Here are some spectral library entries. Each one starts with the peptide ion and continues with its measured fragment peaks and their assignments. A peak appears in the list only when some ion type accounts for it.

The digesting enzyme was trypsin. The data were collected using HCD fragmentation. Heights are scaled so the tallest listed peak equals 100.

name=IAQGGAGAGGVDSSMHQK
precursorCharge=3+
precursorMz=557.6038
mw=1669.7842
      M/Z         I Annotation
  129.066        24 internal GA
  129.102        43    y1-H2O
  130.087        21    y1-NH3
  147.113        33        y1
  157.134        64        a2
  185.129        51        b2
  186.088        38 internal QG
  200.104        25 internal AQ
  243.109        31 internal QGG
  257.161        21    y2-H2O
  258.145        24    y2-NH3
  275.171        32        y2
  313.187        39        b3
  314.146        31 internal AQGG
  412.229        46        y3
  523.239        36   y10(2+)
  587.271        30   y12(2+)
  630.303        24        y5
  679.810        20   y15(2+)
  680.312        26 y15(2+) isotope
  717.336        57        y6
  734.831        19 y16-H2O(2+)
  735.329        31 y16-NH3(2+)
  832.362       100        y7
  988.453        30        y9
 1045.472        71       y10
 1116.513        20       y11
 1173.530        29       y12
Confidence: secure, 99%

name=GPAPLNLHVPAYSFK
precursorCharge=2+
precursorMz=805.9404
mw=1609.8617
      M/Z         I Annotation
  120.081        33    imm(F)
  127.087        29        a2
  129.103        31    y1-H2O
  130.087        21    y1-NH3
  136.076        44    imm(Y)
  147.113        43        y1
  155.082        38        b2
  169.097        16 internal PA
  169.134        21 internal VP-CO
  183.150        18 internal PL-CO
  197.129        15 internal VP
  211.145        16 internal PL
  226.119        19        b3
  294.182        22        y2
  325.187        28 internal PLN
  365.194        12 internal NLH
  381.214        25        y3
  533.274        18    b6-NH3
  575.331        19 internal PLNLH
  674.397        27 internal PLNLHV
  693.385        52   y12(2+)
  712.369       100        y6
  800.438        13        b8
  811.439        22        y7
  899.508        17        b9
  948.491        32        y8
 1175.614        15       y10
Confidence: secure, 99%

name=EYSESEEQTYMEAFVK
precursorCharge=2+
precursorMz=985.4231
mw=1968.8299
      M/Z         I Annotation
  136.076        45    imm(Y)
  147.113        28        y1
  189.087        18 internal SE-CO
  199.072        50 internal SE-H2O
  217.082        56 internal SE
  246.182        24        y2
  265.118       100        a2
  275.103        26    b2-H2O
  286.103        19 internal SES-H2O
  293.113        28        b2
  304.115        14 internal SES
  328.115        16 internal ESE-H2O
  332.128        15 internal MEA
  346.125        16 internal ESE
  362.135        47    b3-H2O
  380.147        16        b3
  393.250        28        y3
  464.289        44        y4
  491.175        21    b4-H2O
  593.329        26        y5
  724.377        40        y6
  887.436        36        y7
  988.480        52        y8
 1099.505        14    y9-NH3
 1116.538        30        y9
 1245.586        37       y10
 1374.640        20       y11
 1461.661        27       y12
 1462.662        33 y12 isotope
 1590.703        12       y13
 1677.740        12       y14
 1678.729        15 y14 isotope
Confidence: secure, 99%

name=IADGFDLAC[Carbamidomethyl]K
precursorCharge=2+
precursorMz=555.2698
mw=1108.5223
      M/Z         I Annotation
   84.082         5 imm(K-NH3)
   86.097       100  imm(L/I)
  120.081        12    imm(F)
  129.103         8    y1-H2O
  130.087         3    y1-NH3
  147.113         6        y1
  157.134        19        a2
  185.129        10        b2
  187.071         3 internal AD
  307.144        12        y2
  378.181         6        y3
  435.153         3 internal DGFD
  491.266         5        y4
  606.293         4        y5
  810.381         5        y7
  925.410         9        y8
  996.446         7        y9
Confidence: secure, 99%

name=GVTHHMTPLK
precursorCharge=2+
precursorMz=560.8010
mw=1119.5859
      M/Z         I Annotation
   84.082        45 imm(K-NH3)
   86.097        12  imm(L/I)
  110.072       100    imm(H)
  129.103        98        a2
  130.087        50    y1-NH3
  147.113        86        y1
  157.098        21        b2
  183.150        23 internal PL-CO
  211.144        10 internal PL
  239.114        13 internal TH
  260.196        15        y2
  269.107        11 internal HM
  275.125         9 internal HH
  357.250        44        y3
  367.209        12        a4
  370.156        13 internal HMT
  382.675         9    b7(2+)
  395.201        15        b4
  432.233        22    y7(2+)
  458.300        14        y4
  482.757         9    y8(2+)
  532.265        15        b5
  589.333        12        y5
  663.301        10        b6
  726.397        34        y6
  746.344        21    b7-H2O
  764.351        30        b7
  964.510         9        y8
  974.477        11        b9
Confidence: secure, 99%

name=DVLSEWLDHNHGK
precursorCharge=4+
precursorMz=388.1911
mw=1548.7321
      M/Z         I Annotation
  110.072        11    imm(H)
  129.103        11    y1-H2O
  147.113         6        y1
  159.092        50    imm(W)
  173.129         9 internal LS-CO
  187.108       100        a2
  189.087        13 internal SE-CO
  201.123         6 internal LS
  204.134        10        y2
  215.103        18        b2
  217.082         8 internal SE
  252.109         9 internal HN
  296.651         9    y5(2+)
  341.193        11        y3
  354.165         7    y6(2+)
  410.707         8    y7(2+)
  455.237        10        y4
  495.233         9 y8-NH3(2+)
  503.747        12    y8(2+)
  559.263         7 y9-H2O(2+)
  592.297        10        y5
  611.784        11   y10(2+)
  707.322        17        y6
  820.407        11        y7
Confidence: secure, 99%